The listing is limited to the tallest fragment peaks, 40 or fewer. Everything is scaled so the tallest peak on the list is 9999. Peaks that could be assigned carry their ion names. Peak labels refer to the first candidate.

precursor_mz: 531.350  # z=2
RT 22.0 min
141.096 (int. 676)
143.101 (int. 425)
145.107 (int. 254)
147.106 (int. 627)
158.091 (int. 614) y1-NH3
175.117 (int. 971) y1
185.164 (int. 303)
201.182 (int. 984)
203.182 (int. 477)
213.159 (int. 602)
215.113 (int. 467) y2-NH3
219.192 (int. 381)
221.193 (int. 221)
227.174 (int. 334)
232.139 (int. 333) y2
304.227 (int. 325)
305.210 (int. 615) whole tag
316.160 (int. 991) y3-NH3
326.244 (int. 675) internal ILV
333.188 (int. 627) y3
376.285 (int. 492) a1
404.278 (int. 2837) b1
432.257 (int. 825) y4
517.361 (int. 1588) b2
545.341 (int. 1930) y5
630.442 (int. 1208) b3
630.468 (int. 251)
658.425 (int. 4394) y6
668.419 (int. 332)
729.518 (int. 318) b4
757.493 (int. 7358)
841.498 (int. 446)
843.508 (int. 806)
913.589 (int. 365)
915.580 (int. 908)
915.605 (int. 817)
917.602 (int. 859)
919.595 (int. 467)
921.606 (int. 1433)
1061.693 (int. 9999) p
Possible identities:
1) [iTRAQ8plex]-VILVTGR, probability 99%
Chemical formula: C41[13C]7H88N13[15N]O12
Calculated monoisotopic mass: 1060.6911 Da
Intensity explained: 60%
Cleavages seen: 6 of 6
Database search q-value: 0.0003
From protein: Alcohol dehydrogenase (TEU_01930, A0A097QRU3)
Organism: Thermococcus eurythermalis
Stretches of unproven order: none

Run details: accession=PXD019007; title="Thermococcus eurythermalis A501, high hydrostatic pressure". Source organism: Thermococcus eurythermalis. Conditions of this sample: strain: A501; material: cells; medium: Thermococcales rich medium; genome: CP008887-CP008888. Enzyme: trypsin. MS used: TripleTOF 5600.